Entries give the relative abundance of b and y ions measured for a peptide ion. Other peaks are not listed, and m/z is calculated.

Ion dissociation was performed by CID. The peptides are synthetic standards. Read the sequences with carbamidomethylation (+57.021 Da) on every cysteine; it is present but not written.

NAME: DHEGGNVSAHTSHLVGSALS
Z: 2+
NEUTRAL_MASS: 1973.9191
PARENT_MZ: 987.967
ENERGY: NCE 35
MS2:
382.136[6%] "b_3"
434.225[2%] "y_5"
439.157[2%] "b_4"
496.179[2%] "b_5"
533.293[4%] "y_6"
596.753[1%] "b_12²⁺"
610.222[5%] "b_6"
646.377[4%] "y_7"
665.282[9%] "b_13²⁺"
683.360[1%] "y_14²⁺"
709.290[14%] "b_7"
721.824[27%] "b_14²⁺"
740.381[2%] "y_15²⁺"
768.892[2%] "y_16²⁺"
771.358[60%] "b_15²⁺"
783.436[7%] "y_8"
796.322[6%] "b_8"
797.403[3%] "y_17²⁺"
799.869[21%] "b_16²⁺"
843.385[20%] "b_17²⁺"
861.924[9%] "y_18²⁺"
867.359[9%] "b_9"
870.468[97%] "y_9"
878.904[69%] "b_18²⁺"
930.453[41%] "y_19²⁺"
935.446[100%] "b_19²⁺"
971.516[8%] "y_10"
1004.418[9%] "b_10"
1105.466[6%] "b_11"
1108.575[11%] "y_11"
1179.612[6%] "y_12"
1192.498[4%] "b_12"
1266.644[17%] "y_13"
1329.557[8%] "b_13"
1365.712[4%] "y_14"
1442.641[13%] "b_14"
1479.755[2%] "y_15"
1536.776[2%] "y_16"
1541.709[12%] "b_15"
1593.798[9%] "y_17"
1722.841[3%] "y_18"
END

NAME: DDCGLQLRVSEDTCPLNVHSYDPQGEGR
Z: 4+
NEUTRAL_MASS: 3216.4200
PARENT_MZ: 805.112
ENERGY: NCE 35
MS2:
391.092[4%] "b_3"
418.204[1%] "y_4"
448.113[2%] "b_4"
461.207[1%] "y_8²⁺"
479.724[7%] "b_8²⁺"
523.587[5%] "y_14³⁺"
529.258[3%] "b_9²⁺"
561.197[11%] "b_5"
572.774[6%] "b_10²⁺"
573.252[7%] "y_10²⁺"
576.930[4%] "y_15³⁺"
610.613[4%] "y_16³⁺"
622.786[3%] "y_11²⁺"
637.296[6%] "b_11²⁺"
643.316[23%] "y_6"
648.955[3%] "y_17³⁺"
679.808[4%] "y_12²⁺"
689.256[8%] "b_6"
694.809[12%] "b_12²⁺"
720.980[6%] "y_19³⁺"
736.350[12%] "y_13²⁺"
737.337[5%] "b_19³⁺"
745.333[23%] "b_13²⁺"
754.003[7%] "y_20³⁺"
758.343[4%] "y_7"
766.348[3%] "b_20³⁺"
784.876[100%] "y_14²⁺"
825.348[15%] "b_14²⁺"
843.731[36%] "y_22³⁺"
859.044[3%] "b_22³⁺"
864.892[33%] "y_15²⁺"
873.875[2%] "b_15²⁺"
886.417[47%] "y_23³⁺"
891.395[3%] "b_23³⁺"
915.415[21%] "y_16²⁺"
921.406[3%] "y_8"
924.112[9%] "y_24³⁺"
930.417[2%] "b_16²⁺"
934.082[3%] "b_24³⁺"
943.119[52%] "y_25³⁺"
958.441[5%] "b_8"
972.929[25%] "y_17²⁺"
987.438[2%] "b_17²⁺"
996.463[28%] "y_26³⁺"
1008.438[5%] "y_9"
1015.110[2%] "b_27³⁺"
1034.805[2%] "y_27³⁺"
1037.450[23%] "y_18²⁺"
1057.510[6%] "b_9"
1080.966[16%] "y_19²⁺"
1130.500[7%] "y_20²⁺"
1144.542[3%] "b_10"
1145.497[3%] "y_10"
1273.584[3%] "b_11"
1288.063[1%] "b_22²⁺"
1388.611[1%] "b_12"
1489.659[1%] "b_13"
END

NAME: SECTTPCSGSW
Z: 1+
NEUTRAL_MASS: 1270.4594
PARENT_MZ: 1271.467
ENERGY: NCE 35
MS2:
693.266[100%] "y_6"
794.314[9%] "y_7"
836.291[2%] "b_7"
895.361[3%] "y_8"
923.323[4%] "b_8"
980.345[3%] "b_9"
1055.392[9%] "y_9"
1067.377[12%] "b_10"
END

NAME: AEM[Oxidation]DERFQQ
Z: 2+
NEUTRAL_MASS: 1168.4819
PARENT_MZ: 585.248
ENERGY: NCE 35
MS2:
201.087[7%] "b_2"
275.135[10%] "y_2"
348.122[6%] "b_3"
422.203[19%] "y_3"
448.184[1%] "b_7²⁺"
463.149[13%] "b_4"
485.208[72%] "y_7²⁺"
512.214[33%] "b_8²⁺"
549.730[8%] "y_8²⁺"
578.305[22%] "y_4"
592.192[3%] "b_5"
707.347[11%] "y_5"
748.293[32%] "b_6"
822.374[27%] "y_6"
895.361[36%] "b_7"
969.409[19%] "y_7"
1023.420[100%] "b_8"
END

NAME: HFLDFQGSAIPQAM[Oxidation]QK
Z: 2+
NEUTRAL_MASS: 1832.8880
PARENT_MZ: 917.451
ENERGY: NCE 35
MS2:
285.135[4%] "b_2"
398.219[1%] "b_3"
422.207[2%] "y_3"
493.244[4%] "y_4"
495.258[1%] "y_9²⁺"
513.246[9%] "b_4"
621.302[1%] "y_5"
660.314[6%] "b_5"
661.332[2%] "y_12²⁺"
671.333[2%] "b_12²⁺"
718.355[100%] "y_6"
788.373[15%] "b_6"
831.439[13%] "y_7"
845.394[4%] "b_7"
848.922[3%] "y_15²⁺"
902.476[7%] "y_8"
932.426[4%] "b_8"
989.508[4%] "y_9"
1003.463[12%] "b_9"
1046.530[14%] "y_10"
1116.547[96%] "b_10"
1174.589[4%] "y_11"
1321.657[11%] "y_12"
1341.659[3%] "b_12"
1412.696[3%] "b_13"
1436.684[6%] "y_13"
1549.768[11%] "y_14"
1559.731[2%] "b_14"
1687.790[1%] "b_15"
END

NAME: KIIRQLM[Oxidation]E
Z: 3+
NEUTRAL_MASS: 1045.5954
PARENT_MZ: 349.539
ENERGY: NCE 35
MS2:
148.060[12%] "y_1"
295.096[3%] "y_2"
320.219[1%] "b_5²⁺"
376.761[21%] "b_6²⁺"
450.278[100%] "b_7²⁺"
459.758[2%] "y_7²⁺"
END

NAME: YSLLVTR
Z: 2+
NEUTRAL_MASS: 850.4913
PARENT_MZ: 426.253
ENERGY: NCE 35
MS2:
175.119[8%] "y_1"
251.103[49%] "b_2"
276.167[22%] "y_2"
301.205[11%] "y_5²⁺"
364.187[13%] "b_3"
375.235[71%] "y_3"
477.271[22%] "b_4"
488.319[67%] "y_4"
576.339[9%] "b_5"
601.403[100%] "y_5"
677.387[2%] "b_6"
688.435[18%] "y_6"
END

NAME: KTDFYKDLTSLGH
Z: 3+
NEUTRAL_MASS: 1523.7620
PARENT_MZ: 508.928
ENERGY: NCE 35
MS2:
156.077[5%] "y_1"
213.098[7%] "y_2"
230.150[1%] "b_2"
246.626[2%] "b_4²⁺"
326.182[3%] "y_3"
328.158[2%] "b_5²⁺"
345.177[5%] "b_3"
392.205[5%] "b_6²⁺"
413.214[16%] "y_4"
435.738[7%] "y_8²⁺"
449.719[16%] "b_7²⁺"
492.245[68%] "b_4"
514.262[8%] "y_5"
517.269[2%] "y_9²⁺"
556.785[4%] "b_9²⁺"
590.803[26%] "y_10²⁺"
600.301[1%] "b_10²⁺"
627.346[15%] "y_6"
648.317[16%] "y_11²⁺"
655.309[16%] "b_5"
656.843[33%] "b_11²⁺"
685.354[8%] "b_12²⁺"
698.841[100%] "y_12²⁺"
742.373[17%] "y_7"
783.404[8%] "b_6"
870.468[4%] "y_8"
898.430[1%] "b_7"
END

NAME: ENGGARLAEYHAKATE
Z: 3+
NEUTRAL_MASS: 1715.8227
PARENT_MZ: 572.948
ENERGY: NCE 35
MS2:
244.093[2%] "b_2"
249.108[3%] "y_2"
301.114[4%] "b_3"
320.145[3%] "y_3"
328.672[12%] "y_6²⁺"
410.203[24%] "y_7²⁺"
429.173[2%] "b_5"
448.240[6%] "y_4"
449.723[5%] "b_9²⁺"
474.725[2%] "y_8²⁺"
510.243[8%] "y_9²⁺"
519.277[20%] "y_5"
566.785[100%] "y_10²⁺"
585.274[4%] "b_6"
599.784[5%] "b_11²⁺"
635.302[6%] "b_12²⁺"
644.836[2%] "y_11²⁺"
656.336[12%] "y_6"
680.354[6%] "y_12²⁺"
698.358[7%] "b_7"
699.350[5%] "b_13²⁺"
708.865[10%] "y_13²⁺"
734.868[6%] "b_14²⁺"
737.376[26%] "y_14²⁺"
769.395[4%] "b_8"
785.392[10%] "b_15²⁺"
794.397[6%] "y_15²⁺"
819.400[3%] "y_7"
898.438[9%] "b_9"
948.442[2%] "y_8"
1061.501[2%] "b_10"
END